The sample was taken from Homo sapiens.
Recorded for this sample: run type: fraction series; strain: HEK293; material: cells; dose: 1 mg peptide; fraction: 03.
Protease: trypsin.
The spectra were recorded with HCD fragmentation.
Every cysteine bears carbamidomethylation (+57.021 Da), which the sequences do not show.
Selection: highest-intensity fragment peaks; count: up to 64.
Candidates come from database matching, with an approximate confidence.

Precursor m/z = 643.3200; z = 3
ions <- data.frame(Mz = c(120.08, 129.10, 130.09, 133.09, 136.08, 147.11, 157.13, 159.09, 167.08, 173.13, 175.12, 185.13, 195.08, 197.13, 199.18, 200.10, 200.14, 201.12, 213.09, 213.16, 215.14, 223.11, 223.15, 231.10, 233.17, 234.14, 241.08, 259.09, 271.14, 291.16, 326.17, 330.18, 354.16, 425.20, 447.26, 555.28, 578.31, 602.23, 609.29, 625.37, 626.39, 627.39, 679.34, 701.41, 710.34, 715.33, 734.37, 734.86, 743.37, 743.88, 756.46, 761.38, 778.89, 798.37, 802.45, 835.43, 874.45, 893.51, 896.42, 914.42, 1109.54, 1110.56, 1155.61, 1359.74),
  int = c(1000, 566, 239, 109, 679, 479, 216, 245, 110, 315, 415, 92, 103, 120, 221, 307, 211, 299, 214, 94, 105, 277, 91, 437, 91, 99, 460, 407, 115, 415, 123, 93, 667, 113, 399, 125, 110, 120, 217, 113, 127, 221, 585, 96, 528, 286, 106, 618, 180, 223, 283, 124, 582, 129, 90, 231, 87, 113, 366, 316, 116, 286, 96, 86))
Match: EQ(deam)LAQAMFDHIPVGVGSK (prob. 99%)
Molecular formula: C85H134N22O27S | Calculated monoisotopic mass: 1926.9509 Da | Cleavages seen: 11 of 17 | From protein: RNA-splicing ligase RtcB homolog (RTCB, Q9Y3I0) | Residues: 141-158 | Species: Homo sapiens | Order taken from the database: E1-Q2, A6-M7, F8-D9, I11-V13, G14-V15
Peak annotations: [(120.08, "immonium F"), (354.16, "b3-H2O"), (734.86, "y14-NH3++"), (679.34, "y13++"), (778.89, "y15++"), (129.10, "y1-H2O"), (147.11, "y1"), (241.08, "b2-H2O"), (231.10, "a2"), (291.16, "y3"), (259.09, "b2"), (447.26, "y5"), (200.10, "internal-AQ"), (756.46, "y8"), (130.09, "y1-NH3"), (835.43, "y16++"), (743.88, "y14++ isotope"), (157.13, "internal-LA-CO"), (743.37, "y14++"), (197.13, "internal-PV"), (271.14, "internal-AQA"), (625.37, "y7-H2O"), (425.20, "b4-H2O"), (893.51, "y9"), (578.31, "y11++"), (734.37, "y14-H2O++"), (234.14, "y2"), (1155.61, "y11"), (185.13, "internal-LA")]